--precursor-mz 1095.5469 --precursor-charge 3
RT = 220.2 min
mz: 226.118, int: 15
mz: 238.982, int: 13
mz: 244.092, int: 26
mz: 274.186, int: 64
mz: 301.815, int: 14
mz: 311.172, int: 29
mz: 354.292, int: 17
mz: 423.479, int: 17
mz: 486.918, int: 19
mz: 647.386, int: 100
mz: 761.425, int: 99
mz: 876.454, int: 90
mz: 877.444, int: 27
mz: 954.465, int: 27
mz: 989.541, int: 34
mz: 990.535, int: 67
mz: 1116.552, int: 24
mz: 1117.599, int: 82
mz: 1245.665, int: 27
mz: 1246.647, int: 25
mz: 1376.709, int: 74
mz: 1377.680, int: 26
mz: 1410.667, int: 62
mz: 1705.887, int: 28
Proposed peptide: NEANDPALKDELLAEANVMQQLDNPYIVR selected as M+1 (highly likely)
PTMs: none
Formula: C141H227N39O49S
Calculated monoisotopic mass: 3282.6191 Da
Intensity explained: 69%
Bond coverage: 9 of 28
Protein match: Tyrosine-protein kinase SYK (SYK, P43405)
Location: 406-434
Neutral mass: 3283.619 Da (M+1 peak)
Annotated peaks: b2 = 244.092, y2 = 274.186, y5 = 647.386, y6 = 761.425, y7 = 876.454, b18 2+ = 954.465, y8 = 989.541, y8 M+1 = 990.535, y9 = 1117.599, y10 = 1245.665, y11 = 1376.709

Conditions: Organism: Homo sapiens. Recorded for this sample: material: colon mucosa biopsy; clinical group: rheumatoid arthritis, gastrointestinal healthy; method: label-free LC-MS/MS, Q Exactive Plus, positive DDA. Digestion was done with trypsin. Frag. method: HCD.